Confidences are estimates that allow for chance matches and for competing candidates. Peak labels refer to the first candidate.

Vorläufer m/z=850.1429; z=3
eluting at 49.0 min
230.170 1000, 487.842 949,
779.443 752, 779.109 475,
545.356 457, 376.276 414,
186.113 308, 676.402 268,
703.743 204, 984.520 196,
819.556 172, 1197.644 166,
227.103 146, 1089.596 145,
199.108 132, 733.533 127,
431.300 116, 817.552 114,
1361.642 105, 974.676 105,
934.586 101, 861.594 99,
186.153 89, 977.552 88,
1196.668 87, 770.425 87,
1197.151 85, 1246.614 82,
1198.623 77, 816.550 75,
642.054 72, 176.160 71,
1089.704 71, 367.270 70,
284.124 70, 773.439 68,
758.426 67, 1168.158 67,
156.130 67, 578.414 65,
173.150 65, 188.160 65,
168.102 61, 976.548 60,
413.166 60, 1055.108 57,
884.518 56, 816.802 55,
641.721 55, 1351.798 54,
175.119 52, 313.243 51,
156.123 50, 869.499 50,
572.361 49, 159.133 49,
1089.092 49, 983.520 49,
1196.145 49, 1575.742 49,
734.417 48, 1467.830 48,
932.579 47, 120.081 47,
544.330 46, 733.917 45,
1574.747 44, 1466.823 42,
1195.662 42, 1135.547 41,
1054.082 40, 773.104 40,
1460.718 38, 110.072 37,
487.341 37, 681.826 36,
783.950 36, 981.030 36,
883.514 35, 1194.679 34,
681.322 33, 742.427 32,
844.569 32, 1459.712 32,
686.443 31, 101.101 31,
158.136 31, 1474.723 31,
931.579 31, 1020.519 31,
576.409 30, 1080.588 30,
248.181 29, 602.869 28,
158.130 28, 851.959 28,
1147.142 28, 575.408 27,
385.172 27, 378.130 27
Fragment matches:
mz,ion
376.276,y1
733.533,y2
367.270,y2 2+
861.594,y3
431.300,y3 2+
974.676,y4
487.842,y4 2+
1089.704,y5
545.356,y5 2+
602.869,y6 2+
1351.798,y7
676.402,y7 2+
1466.823,y8
733.917,y8 2+
983.520,b6
1459.712,b10
1574.747,b11
844.569,y3-NH3
284.124,internal-PEG
378.130,internal-DFD
413.166,internal-PEGE
120.081,immonium F
230.170,tag ion
734.417,y8 2+ isotope
1460.718,b10 isotope
1467.830,y8 isotope
1575.742,b11 isotope
Best candidate: [TMT6plex]-IPEGEK[Succinyl]VDFDDIQK[TMT6plex]K[TMT6plex] (90%)
PTMs: a TMT 6/10/11-plex tag on the N-terminus, succinylation on K6, a TMT 6/10/11-plex tag on K14 and a TMT 6/10/11-plex tag on K15
Elemental formula: C106[13C]12H189N22[15N]3O36
Share of listed intensity explained: 42%
From protein: Troponin T, fast skeletal muscle (Tnnt3, Q9QZ47)

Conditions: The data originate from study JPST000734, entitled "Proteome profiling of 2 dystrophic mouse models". The biological material was derived from Mus musculus. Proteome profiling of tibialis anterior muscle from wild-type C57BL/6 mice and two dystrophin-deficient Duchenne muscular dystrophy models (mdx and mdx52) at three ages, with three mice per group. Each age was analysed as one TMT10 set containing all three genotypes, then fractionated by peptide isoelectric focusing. Digest: trypsin. Fragmentation was carried out by HCD, with Q Exactive as the instrument.